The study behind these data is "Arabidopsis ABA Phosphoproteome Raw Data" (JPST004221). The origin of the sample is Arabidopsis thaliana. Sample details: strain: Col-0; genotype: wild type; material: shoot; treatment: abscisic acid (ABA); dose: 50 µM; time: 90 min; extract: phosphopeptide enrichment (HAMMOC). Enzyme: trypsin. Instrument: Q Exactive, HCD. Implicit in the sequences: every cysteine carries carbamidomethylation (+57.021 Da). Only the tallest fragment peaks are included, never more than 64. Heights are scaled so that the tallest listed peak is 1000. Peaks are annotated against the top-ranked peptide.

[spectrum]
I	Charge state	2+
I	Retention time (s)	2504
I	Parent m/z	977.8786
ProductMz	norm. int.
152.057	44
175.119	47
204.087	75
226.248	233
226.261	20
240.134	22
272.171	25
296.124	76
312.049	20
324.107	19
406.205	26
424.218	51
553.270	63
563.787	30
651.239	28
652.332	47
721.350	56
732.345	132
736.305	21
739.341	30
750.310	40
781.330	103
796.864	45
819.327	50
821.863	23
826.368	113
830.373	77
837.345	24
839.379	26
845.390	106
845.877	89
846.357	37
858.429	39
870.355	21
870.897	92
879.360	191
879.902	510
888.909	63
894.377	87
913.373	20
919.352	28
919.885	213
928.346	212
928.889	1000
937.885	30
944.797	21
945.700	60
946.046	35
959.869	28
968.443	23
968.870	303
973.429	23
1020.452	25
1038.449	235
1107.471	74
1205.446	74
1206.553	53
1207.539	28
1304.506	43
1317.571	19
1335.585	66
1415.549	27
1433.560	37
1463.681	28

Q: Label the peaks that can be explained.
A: 175.119 y1 +R, 406.205 y4 +GSS, 553.270 y5 +F, 739.341 y7 +GE, 826.368 y8 +S, 1038.449 y10 +PD, 1205.446 y11 +S(ph), 1304.506 y12 +V, 1433.560 y13 +E, 781.330 y14^2 +K, 894.377 y16^2 +PE, 651.239 b5, 750.310 b6 +V, 1107.471 y11-98, 1335.585 y13-98, 1415.549 y13-18, 1463.681 y14-98, 732.345 y14-98^2, 796.864 y15-98^2, 837.345 y15-17^2, 845.390 y16-98^2, 296.124 b3-98, 424.218 b4-98, 652.332 b6-98, 819.327 b7-98, 928.889 parent-98^2, 968.870 parent-18^2

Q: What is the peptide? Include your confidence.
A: S(ph)PEKEVS(ph)PDSGEFGSSR
Assignment confidence: high

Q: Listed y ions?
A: y1, y4, y5, y7, y8, y10, y11, y12, y13, y14 and y16.